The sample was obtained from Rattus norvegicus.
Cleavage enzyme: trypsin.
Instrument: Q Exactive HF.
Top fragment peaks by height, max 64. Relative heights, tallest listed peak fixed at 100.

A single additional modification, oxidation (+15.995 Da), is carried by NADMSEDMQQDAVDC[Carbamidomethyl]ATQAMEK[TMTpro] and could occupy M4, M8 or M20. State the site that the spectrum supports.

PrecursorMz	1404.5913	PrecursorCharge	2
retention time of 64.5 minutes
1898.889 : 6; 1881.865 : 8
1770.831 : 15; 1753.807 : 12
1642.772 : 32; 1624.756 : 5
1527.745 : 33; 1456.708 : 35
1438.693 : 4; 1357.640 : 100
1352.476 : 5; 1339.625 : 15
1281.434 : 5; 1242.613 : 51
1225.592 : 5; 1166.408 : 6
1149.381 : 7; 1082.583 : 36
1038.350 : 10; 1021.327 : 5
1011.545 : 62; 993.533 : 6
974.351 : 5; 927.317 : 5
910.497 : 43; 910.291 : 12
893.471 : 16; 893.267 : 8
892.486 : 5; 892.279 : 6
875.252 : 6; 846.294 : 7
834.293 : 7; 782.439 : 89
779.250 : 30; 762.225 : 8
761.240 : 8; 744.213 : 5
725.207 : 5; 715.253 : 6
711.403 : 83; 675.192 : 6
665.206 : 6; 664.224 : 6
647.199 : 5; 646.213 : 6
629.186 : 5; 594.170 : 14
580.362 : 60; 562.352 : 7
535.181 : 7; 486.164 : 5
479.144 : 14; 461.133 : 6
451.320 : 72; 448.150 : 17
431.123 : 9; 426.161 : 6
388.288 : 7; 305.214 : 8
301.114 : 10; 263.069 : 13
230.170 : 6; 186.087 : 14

Site assignment: M4 (NADM[Oxidation]SEDMQQDAVDC[Carbamidomethyl]ATQAMEK[TMTpro]). M4, not M8, is consistent with b4 at 448.150, b5 at 535.181 and b7 at 779.250. Ion evidence (y3 at 711.403, y4 at 782.439 and y9 at 1357.640) fits M4, not M20.

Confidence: 99%
Assigned peaks: 186.09 (b2) | 263.07 (internal DM[Oxidation]) | 301.11 (b3) | 305.21 (cleaved tag) | 431.12 (b4-NH3) | 448.15 (b4) | 451.32 (y1) | 479.14 (internal DM[Oxidation]SE) | 535.18 (b5) | 562.35 (y2-H2O) | 580.36 (y2) | 646.21 (b6-H2O) | 647.20 (b6-NH3) | 664.22 (b6) | 711.40 (y3) | 715.25 (b7-CH4SO) | 761.24 (b7-H2O) | 762.23 (b7-NH3) | 779.25 (b7) | 782.44 (y4) | 846.29 (b8-CH4SO) | 892.28 (b8-H2O) | 892.49 (y5-H2O) | 893.27 (b8-NH3) | 893.47 (y5-NH3) | 910.29 (b8) | 910.50 (y5) | 974.35 (b9-CH4SO) | 993.53 (y6-H2O) | 1011.55 (y6) | 1021.33 (b9-NH3) | 1038.35 (b9) | 1082.58 (y7) | 1149.38 (b10-NH3) | 1166.41 (b10) | 1225.59 (y8-NH3) | 1242.61 (y8) | 1281.43 (b11) | 1339.63 (y9-H2O) | 1352.48 (b12) | 1357.64 (y9) | 1438.69 (y10-H2O) | 1456.71 (y10) | 1527.75 (y11) | 1624.76 (y12-H2O) | 1642.77 (y12) | 1753.81 (y13-NH3) | 1770.83 (y13) | 1881.87 (y14-NH3) | 1898.89 (y14)